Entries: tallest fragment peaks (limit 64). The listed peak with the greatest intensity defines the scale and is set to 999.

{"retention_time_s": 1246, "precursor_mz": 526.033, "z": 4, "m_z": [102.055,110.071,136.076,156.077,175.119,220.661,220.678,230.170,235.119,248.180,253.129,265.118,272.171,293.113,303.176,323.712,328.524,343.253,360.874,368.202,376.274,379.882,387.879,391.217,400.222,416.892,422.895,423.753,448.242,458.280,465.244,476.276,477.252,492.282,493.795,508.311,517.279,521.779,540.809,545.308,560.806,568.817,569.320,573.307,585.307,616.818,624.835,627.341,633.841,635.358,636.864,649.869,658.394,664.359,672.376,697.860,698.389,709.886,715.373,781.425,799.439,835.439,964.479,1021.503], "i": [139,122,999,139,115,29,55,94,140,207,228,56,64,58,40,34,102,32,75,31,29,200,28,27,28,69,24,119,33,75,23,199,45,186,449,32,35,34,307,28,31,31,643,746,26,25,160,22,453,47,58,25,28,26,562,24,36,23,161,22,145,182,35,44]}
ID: (tmt)-IDDVYEGPHAENK(tmt)R
Posterior probability: 99%
Not ruled out: none in contention
Modifications: a TMT 6/10/11-plex tag on the N-terminus and a TMT 6/10/11-plex tag on K13; Monoisotopic mass: 2100.1006 Da; Bond coverage: 11 of 13; Protein match: GDP-mannose 4,6-dehydratase (gmd, A0A6P1ZKI0); Observed mass: 2100.103 Da
Fragment ions:
102.06: imm. E
110.07: imm. H
136.08: imm. Y
175.12: y1+
230.17: intact tag
235.12: internal PH
265.12: internal YE-CO
293.11: internal YE
323.71: y3++
328.52: y6+++
343.25: b1+
360.87: y7+++
379.88: y8+++
422.90: y9+++
423.75: y5++
458.28: b2+
477.25: y10+++
492.28: y6++
521.78: parent-NH3++++
540.81: y7++
545.31: a3+
560.81: y8-NH3++
569.32: y8++
573.31: b3+
624.84: y9-H2O++
633.84: y9++
672.38: b4+
715.37: y10++
835.44: b5+
964.48: b6+
1021.50: b7+

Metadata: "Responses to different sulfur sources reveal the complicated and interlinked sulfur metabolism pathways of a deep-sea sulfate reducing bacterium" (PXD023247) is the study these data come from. Sampled organism(s): Oceanidesulfovibrio marinus. Conditions of this sample: run type: fraction series; strain: CS1; material: cells. Peptides were produced with trypsin as the protease. Fragment spectra were generated by HCD and measured on Q Exactive Plus.